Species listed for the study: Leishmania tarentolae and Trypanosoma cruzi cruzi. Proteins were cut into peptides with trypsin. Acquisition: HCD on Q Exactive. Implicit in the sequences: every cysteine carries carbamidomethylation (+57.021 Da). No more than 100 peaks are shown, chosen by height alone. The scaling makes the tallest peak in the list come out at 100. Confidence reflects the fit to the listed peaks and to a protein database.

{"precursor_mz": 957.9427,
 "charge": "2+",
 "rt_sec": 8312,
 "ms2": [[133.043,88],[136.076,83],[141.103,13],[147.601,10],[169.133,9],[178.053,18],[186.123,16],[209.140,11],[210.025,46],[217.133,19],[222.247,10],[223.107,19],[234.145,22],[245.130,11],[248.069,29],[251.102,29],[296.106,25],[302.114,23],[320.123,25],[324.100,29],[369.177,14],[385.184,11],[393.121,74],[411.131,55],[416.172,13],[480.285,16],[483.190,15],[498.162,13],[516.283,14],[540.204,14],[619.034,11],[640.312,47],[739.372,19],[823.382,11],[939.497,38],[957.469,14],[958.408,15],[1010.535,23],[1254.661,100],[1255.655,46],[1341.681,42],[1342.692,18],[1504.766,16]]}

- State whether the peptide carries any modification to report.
  No modification to report.

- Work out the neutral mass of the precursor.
  Taking the proton mass 1.00728 off the m/z and then multiplying by 2 gives 1913.871 Da.

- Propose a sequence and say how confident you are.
  YSCYSPFASLVCFVSK (very high)

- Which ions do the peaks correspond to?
  imm(C(cam)) 133.043, imm(Y) 136.076, PF-CO internal 217.133, a2 223.107, y2 234.145, PF internal 245.130, SC internal 248.069, b2 251.102, CY-CO internal 296.106, CY internal 324.100, b3-H2O 393.121, b3 411.131, y4 480.285, SCYS internal 498.162, PFASL internal 516.283, y5 640.312, y6 739.372, y8 939.497, y9 1010.535, y11 1254.661, y11 M+1 1255.655, y12 1341.681, y12 M+1 1342.692, y13 1504.766

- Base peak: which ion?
  Assignment for m/z 1254.661: y11, i.e. the last 11 residues (PFASLVCFVSK), charge 1+.

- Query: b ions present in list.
  b2 and b3.